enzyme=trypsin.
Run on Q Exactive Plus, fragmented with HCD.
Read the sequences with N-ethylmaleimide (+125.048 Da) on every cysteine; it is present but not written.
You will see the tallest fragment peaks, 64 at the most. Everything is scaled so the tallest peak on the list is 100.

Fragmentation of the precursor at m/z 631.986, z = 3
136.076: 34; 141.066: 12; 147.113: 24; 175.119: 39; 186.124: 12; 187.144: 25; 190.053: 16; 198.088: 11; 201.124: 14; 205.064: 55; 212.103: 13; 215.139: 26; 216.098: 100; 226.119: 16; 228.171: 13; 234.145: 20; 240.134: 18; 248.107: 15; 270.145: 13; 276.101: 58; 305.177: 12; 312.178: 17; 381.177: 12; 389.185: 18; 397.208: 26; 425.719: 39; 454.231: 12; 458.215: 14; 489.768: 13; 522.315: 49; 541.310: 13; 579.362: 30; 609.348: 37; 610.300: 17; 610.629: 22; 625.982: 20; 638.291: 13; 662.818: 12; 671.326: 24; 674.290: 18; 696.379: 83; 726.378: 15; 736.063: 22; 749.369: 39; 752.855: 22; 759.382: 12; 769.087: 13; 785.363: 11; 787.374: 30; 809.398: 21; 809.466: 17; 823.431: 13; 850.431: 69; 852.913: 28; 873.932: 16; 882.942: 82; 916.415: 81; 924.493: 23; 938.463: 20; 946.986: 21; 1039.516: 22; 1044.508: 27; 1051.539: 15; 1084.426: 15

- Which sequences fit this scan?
  RWDESLEKPQLDYSK
Estimated confidence: high, 90%

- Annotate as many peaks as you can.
  147.113 = y(1); 234.145 = y(2); 397.208 = y(3); 850.431 = y(7); 425.719 = y(7)²⁺; 489.768 = y(8)²⁺; 458.215 = b(3); 674.290 = b(5); 787.374 = b(6); 916.415 = b(7); 1044.508 = b(8); 749.369 = b(12)²⁺; 248.107 = y(4)-NH3²⁺; 759.382 = a(6); 625.982 = prec-H2O³⁺; 454.231 = int. PQLD; 136.076 = Y immonium
Further peaks fit a co-eluting peptide: TNVTLVKPTDNSAKLDEDYRLK [z=4] - 216.098 = b(2); 579.362 = y(4); 823.431 = y(6); 938.463 = y(7); 1051.539 = y(8)